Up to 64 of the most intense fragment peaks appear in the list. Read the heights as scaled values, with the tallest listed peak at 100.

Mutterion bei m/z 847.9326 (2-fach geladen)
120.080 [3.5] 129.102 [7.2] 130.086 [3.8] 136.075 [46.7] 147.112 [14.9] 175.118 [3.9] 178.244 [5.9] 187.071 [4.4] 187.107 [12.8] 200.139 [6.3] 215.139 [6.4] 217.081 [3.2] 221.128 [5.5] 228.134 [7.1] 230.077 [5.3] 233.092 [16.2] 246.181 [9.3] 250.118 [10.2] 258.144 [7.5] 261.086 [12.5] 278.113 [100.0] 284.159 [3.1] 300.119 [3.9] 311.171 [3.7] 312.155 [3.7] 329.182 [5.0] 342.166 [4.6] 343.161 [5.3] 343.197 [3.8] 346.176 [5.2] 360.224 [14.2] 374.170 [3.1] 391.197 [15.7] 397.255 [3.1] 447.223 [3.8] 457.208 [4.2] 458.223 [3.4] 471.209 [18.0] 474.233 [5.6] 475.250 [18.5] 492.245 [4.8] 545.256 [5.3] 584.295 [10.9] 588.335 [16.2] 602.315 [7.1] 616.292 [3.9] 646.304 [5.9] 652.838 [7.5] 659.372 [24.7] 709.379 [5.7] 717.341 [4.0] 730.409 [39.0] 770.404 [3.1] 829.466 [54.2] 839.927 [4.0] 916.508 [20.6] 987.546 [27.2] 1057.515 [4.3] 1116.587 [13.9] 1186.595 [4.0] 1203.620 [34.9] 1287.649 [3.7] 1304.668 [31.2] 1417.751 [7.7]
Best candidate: YNLTSEAK(cm)AALDNVK - 0.75
Annotated peaks:
278.11 → b2+
136.08 → immonium Y
730.41 → y7+
1203.62 → y11+
1304.67 → y12+
987.55 → y9+
659.37 → y6+
916.51 → y8+
475.25 → y4+
588.34 → y5+
391.20 → b3+
147.11 → y1+
360.22 → y3+
1116.59 → y10+
261.09 → b2-NH3+
250.12 → a2+
246.18 → y2+
1417.75 → y13+
258.14 → int AK(cm)
652.84 → y12++
129.10 → y1-H2O+
602.32 → y11++
228.13 → int NL
215.14 → int LT
200.14 → int NL-CO
709.38 → y13++
474.23 → b4-H2O+
343.16 → int LDN
230.08 → int DN
329.18 → int NLT
492.25 → b4+
1186.60 → y11-NH3+
343.20 → y3-NH3+
130.09 → y1-NH3+
1287.65 → y12-NH3+
311.17 → int NLT-H2O
458.22 → y4-NH3+
217.08 → int SE
374.17 → b3-NH3+

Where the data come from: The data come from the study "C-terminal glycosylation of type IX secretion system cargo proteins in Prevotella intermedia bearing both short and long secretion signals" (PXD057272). Organism(s): Prevotella intermedia ATCC 25611 = DSM 20706. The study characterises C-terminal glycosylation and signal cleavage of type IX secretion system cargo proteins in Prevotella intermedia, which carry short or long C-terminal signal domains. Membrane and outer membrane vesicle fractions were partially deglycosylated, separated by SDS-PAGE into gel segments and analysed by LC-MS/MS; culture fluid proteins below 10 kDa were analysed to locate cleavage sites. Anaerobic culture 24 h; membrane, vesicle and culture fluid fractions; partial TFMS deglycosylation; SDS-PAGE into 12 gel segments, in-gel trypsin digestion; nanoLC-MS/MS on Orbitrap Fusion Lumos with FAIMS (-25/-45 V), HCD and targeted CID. The sample: strain: ATCC 25611; medium: brain-heart infusion and tryptic soy broth with hemin, vitamin K and cysteine; time: 24 h growth. The proteins were cleaved with trypsin. Spectra were acquired on Orbitrap Fusion Lumos.